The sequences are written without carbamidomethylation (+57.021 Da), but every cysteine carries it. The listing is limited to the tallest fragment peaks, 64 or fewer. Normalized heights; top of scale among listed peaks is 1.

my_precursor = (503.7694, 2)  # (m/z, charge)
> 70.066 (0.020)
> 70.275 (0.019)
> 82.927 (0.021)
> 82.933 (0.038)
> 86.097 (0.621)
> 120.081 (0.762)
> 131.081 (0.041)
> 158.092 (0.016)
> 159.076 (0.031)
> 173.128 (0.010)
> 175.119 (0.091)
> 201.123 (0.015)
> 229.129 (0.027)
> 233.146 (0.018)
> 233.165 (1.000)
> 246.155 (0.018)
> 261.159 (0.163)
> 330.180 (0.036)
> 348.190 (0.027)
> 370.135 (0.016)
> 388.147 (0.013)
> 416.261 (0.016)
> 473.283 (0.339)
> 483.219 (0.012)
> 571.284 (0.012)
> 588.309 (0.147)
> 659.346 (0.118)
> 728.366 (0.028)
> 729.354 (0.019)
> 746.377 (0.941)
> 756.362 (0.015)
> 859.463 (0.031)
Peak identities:
m/z 233.17: a2
m/z 746.38: y8
m/z 120.08: imm F
m/z 86.10: imm L/I
m/z 473.28: y5
m/z 261.16: b2
m/z 588.31: y6
m/z 659.35: y7
m/z 175.12: y1
m/z 131.08: int(SA-CO)
m/z 330.18: y7++
m/z 159.08: int(SA)
m/z 859.46: y9
m/z 728.37: y8-H2O
m/z 229.13: y2-NH3
m/z 348.19: b3
m/z 729.35: y8-NH3
m/z 246.16: y2
m/z 158.09: y1-NH3
m/z 416.26: y4
m/z 201.12: int(IS)
m/z 571.28: y6-NH3
m/z 173.13: int(IS-CO)
Suggested sequence: FISADGGIAR
Match confidence: tentative, 50%
Lower-ranked matches: FISADGGLAR, tentative, 50%
Neutral mass: 1005.524 Da

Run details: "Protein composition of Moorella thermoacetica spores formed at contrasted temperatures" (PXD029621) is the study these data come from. Sample: Moorella thermoacetica ATCC 39073. The sample: strain: ATCC 39073; material: spores; treatment: sporulation at 55 °C; medium: meat liver agar; extract: total spore protein extract. Proteolysis was carried out with trypsin. Mass spectrometer Exactive Plus, fragmentation HCD.